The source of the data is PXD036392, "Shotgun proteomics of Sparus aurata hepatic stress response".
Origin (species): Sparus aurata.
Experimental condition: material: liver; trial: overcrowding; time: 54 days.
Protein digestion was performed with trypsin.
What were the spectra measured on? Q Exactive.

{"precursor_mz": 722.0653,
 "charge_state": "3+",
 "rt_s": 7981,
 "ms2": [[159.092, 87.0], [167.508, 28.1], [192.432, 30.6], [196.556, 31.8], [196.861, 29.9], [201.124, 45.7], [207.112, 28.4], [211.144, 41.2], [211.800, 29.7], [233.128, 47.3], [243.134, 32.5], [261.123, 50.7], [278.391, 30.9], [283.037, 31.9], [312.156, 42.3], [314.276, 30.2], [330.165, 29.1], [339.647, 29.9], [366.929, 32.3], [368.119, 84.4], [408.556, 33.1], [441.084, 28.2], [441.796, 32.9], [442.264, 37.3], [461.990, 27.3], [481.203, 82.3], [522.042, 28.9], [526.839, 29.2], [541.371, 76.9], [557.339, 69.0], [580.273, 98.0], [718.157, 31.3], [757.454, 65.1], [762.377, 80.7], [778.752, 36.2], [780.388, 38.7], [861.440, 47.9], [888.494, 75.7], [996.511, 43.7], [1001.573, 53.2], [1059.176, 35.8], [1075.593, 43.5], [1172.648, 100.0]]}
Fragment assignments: 541.371 y(5); 1075.593 y(9); 1172.648 y(10) +P; 368.119 b(3) +DHD; 481.203 b(4) +L; 580.273 b(5) +V; 780.388 b(7) +IS; 201.124 y(2)-17; 762.377 b(7)-18; 861.440 b(8)-18
Proposed peptide: DHDLVISVLPYSFHPLIAK, probability 0.90
Chemical formula: C103H158N24O27
Theoretical neutral mass: 2163.1728 Da
Error: +0.6 ppm
Backbone bonds with an ion: 7 of 18
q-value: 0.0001